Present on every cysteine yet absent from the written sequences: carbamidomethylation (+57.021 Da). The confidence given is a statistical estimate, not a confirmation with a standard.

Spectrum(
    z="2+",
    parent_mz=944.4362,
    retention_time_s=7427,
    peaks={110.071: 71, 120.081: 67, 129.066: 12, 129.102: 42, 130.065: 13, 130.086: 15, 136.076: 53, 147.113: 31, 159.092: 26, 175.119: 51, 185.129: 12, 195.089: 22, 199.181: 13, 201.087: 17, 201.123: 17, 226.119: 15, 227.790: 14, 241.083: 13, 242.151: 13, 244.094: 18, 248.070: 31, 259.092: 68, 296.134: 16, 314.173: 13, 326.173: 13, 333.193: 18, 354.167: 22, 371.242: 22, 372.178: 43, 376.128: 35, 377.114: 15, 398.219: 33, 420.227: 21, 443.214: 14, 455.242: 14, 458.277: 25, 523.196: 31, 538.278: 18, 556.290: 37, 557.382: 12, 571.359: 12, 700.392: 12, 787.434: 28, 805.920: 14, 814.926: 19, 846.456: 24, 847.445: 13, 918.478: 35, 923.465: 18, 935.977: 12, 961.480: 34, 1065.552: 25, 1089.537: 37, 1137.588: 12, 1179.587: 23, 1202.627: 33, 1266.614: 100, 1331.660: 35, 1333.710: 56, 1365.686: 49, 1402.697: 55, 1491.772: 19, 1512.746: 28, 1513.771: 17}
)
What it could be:
#1 SCQFVSNFMSELSPVR [near certain]
Modified residues: only the fixed ones | Elemental formula: C81H126N22O26S2 | Calculated monoisotopic mass: 1886.8655 Da | Mass error: -4.1 ppm | Source protein: Mini-chromosome maintenance complex-binding protein (Mcmbp, Q8R3C0) | Residues: 333-348 | Organism: Mus musculus | Neutral mass: 1886.858 Da
What each peak is: 120.081 -> immonium F; 175.119 -> y1; 248.070 -> b2; 371.242 -> y3; 376.128 -> b3; 458.277 -> y4; 523.196 -> b4; 571.359 -> y5; 700.392 -> y6; 787.434 -> y7; 918.478 -> y8; 1065.552 -> y9; 1179.587 -> y10; 1266.614 -> y11; 1365.686 -> y12; 1512.746 -> y13
Further peaks fit a co-eluting peptide: LFHGTPVTIENFLSWK (2+), giving 147.113 -> y1; 333.193 -> y2; 398.219 -> b3; 420.227 -> y3; 455.242 -> b4; 556.290 -> b5; 923.465 -> y7; 1333.710 -> y11

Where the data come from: The sample under study is from Mus musculus. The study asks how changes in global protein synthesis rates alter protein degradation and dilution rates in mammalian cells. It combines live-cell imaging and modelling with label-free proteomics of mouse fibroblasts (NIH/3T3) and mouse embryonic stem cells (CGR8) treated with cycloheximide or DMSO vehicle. The proteins had been digested by trypsin. MS2 spectra: HCD, acquired on Orbitrap Exploris 480.